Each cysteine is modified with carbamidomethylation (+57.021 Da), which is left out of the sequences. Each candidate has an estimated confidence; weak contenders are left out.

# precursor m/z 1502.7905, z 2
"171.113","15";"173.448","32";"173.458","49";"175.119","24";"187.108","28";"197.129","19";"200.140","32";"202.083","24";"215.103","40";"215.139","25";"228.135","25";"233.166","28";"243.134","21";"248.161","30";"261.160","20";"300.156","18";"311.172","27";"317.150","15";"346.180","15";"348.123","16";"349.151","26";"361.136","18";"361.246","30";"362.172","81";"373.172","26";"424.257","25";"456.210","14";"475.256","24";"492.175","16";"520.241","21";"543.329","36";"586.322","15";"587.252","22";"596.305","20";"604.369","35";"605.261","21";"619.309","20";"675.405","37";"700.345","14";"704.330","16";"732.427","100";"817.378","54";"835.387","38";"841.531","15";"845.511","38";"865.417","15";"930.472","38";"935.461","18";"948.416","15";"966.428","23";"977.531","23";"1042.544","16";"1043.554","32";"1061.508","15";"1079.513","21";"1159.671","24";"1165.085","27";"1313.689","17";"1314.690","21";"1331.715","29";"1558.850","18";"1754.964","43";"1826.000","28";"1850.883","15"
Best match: DVFIGSDTMLVAPVNIGDNSLIGAGSVITK with an M+1 precursor (90%)
Modified residues: none
Calculated mass: 3002.5634 Da
Intensity explained: 66%
Observed mass: 3003.566 Da (M+1 peak)
Residues whose order the peaks leave open: D1-V2, G5-S6, D7-T8, P13-V14, N15-I16, G17-D18, N19-L21, G25-V27, T29-K30
Annotation:
- 248.161: y2
- 361.246: y3
- 604.369: y6
- 675.405: y7
- 732.427: y8
- 845.511: y9
- 1159.671: y12
- 1331.715: y14
- 1558.850: y16
- 1754.964: y18
- 1826.000: y19
- 215.103: b2
- 362.172: b3
- 475.256: b4
- 619.309: b6
- 835.387: b8
- 966.428: b9
- 1079.513: b10
- 1314.690: y14-NH3
- 817.378: b8-H2O
- 948.416: b9-H2O
- 1061.508: b10-H2O
- 187.108: a2
- 171.113: IG internal
- 197.129: PV internal
- 200.140: NI-CO internal
- 202.083: NS internal
- 215.139: IT internal
- 228.135: NI internal
- 233.166: FI-CO internal
- 261.160: FI internal
- 311.172: PVN internal
- 346.180: TML internal
- 348.123: DTM internal
- 361.136: GSDT internal
- 373.172: IGSD internal
- 424.257: PVNI internal
- 596.305: PVNIGD internal

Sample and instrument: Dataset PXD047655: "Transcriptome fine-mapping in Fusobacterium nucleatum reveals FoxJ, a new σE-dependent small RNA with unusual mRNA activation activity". Species sampled: Fusobacterium nucleatum subsp. nucleatum ATCC 23726. Conditions of this sample: strain: ATCC 23726; material: cells; genome: NZ_CP028109.1. Enzymatic digestion was performed using trypsin. The instrument in this experiment was Orbitrap Fusion; ions were fragmented by HCD.